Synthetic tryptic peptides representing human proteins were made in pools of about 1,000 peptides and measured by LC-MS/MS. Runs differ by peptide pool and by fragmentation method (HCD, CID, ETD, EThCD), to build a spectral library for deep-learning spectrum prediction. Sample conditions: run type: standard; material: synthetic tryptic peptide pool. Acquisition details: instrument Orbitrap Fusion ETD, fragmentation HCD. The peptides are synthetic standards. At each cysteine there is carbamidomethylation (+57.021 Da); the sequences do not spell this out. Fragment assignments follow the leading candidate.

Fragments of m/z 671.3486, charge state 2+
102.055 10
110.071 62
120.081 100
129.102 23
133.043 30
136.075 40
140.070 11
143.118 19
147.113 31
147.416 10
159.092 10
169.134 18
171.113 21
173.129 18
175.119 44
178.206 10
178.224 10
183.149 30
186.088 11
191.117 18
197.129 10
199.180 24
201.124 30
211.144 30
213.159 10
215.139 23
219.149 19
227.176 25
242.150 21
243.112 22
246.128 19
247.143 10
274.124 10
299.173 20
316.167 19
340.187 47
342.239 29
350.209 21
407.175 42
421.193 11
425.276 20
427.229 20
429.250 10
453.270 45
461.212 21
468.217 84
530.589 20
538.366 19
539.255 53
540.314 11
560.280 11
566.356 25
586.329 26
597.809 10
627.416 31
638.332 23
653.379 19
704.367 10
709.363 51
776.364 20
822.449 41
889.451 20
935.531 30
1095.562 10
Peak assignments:
243.112 → y2 +HS
468.217 → y5 +PGA
539.255 → y6 +A
638.332 → y7 +V
709.363 → y8 +A
822.449 → y9 +L
935.531 → y10 +L
1095.562 → y11 +C
247.143 → b2 +VF
407.175 → b3 +C
704.367 → b6 +LLA
219.149 → a2
242.150 → internal-AVA
421.193 → internal-FCL
110.071 → imm(H)
120.081 → imm(F)
133.043 → imm(C(cam))
Call: VFCLLAVAPGAHS
Probability correct: 0.90
Modified residues: only the fixed ones
Theoretical neutral mass: 1340.6911 Da
Error: -6.3 ppm
Cleavages seen: 8 of 12
Measured neutral mass: 1340.683 Da
Termini: one end was not made by the enzyme